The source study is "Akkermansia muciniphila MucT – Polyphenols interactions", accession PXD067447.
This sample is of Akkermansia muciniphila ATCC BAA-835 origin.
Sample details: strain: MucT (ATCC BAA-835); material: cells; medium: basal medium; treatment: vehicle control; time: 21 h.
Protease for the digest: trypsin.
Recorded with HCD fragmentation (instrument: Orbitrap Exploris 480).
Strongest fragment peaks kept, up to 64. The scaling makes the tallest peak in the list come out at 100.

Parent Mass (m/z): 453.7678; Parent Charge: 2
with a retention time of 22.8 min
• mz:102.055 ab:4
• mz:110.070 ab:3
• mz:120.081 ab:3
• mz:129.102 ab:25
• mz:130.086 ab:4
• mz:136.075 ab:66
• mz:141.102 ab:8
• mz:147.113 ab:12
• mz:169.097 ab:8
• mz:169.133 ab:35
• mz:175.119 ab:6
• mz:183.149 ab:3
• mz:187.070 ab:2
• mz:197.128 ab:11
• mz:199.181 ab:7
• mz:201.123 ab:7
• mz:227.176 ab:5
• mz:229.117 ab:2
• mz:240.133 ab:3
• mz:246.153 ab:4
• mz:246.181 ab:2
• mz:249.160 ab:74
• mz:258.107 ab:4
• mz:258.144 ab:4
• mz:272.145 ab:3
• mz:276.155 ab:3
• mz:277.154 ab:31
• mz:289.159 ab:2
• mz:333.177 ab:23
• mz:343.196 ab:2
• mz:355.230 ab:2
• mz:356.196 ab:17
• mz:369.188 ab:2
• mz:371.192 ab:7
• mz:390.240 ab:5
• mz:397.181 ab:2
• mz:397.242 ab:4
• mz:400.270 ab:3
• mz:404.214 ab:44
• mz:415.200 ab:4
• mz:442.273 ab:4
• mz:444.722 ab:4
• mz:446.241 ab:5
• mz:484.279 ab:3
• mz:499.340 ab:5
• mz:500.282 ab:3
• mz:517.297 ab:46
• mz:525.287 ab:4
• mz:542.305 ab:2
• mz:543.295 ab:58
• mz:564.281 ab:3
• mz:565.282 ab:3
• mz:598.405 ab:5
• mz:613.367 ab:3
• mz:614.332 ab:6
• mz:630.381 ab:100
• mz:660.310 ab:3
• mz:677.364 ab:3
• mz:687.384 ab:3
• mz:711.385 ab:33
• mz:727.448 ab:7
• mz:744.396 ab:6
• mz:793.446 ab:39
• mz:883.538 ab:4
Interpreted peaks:
m/z 147.113: y1 +K
m/z 276.155: y2 +E
m/z 333.177: y3 +G
m/z 404.214: y4 +A
m/z 517.297: y5 +I
m/z 630.381: y6 +I
m/z 793.446: y7 +Y
m/z 277.154: b2 +LY
m/z 390.240: b3 +I
m/z 129.102: y1-18
m/z 130.086: y1-17
m/z 258.144: y2-18
m/z 613.367: b6-18
m/z 249.160: a2
m/z 187.070: int(GE)
m/z 199.181: int(II-28)
m/z 227.176: int(II)
m/z 258.107: int(AGE)
m/z 371.192: int(IAGE)
m/z 102.055: imm(E)
m/z 136.075: imm(Y)
Best match: LYIIAGEK
Est. probability: 99%
Mods: none; Formula: C43H71N9O12; Calculated monoisotopic mass: 905.5222 Da; Mass error: -1.3 ppm; Bond coverage: 7 of 7; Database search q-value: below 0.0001; Species: Akkermansia muciniphila; Order taken from the database: none
Likely interfering peptide: VKFVSPAAEGVEVVKPR/4 at m/z 453.76, with y1 175.119, y3 400.270, y5 598.405, y6 727.448, y8 883.538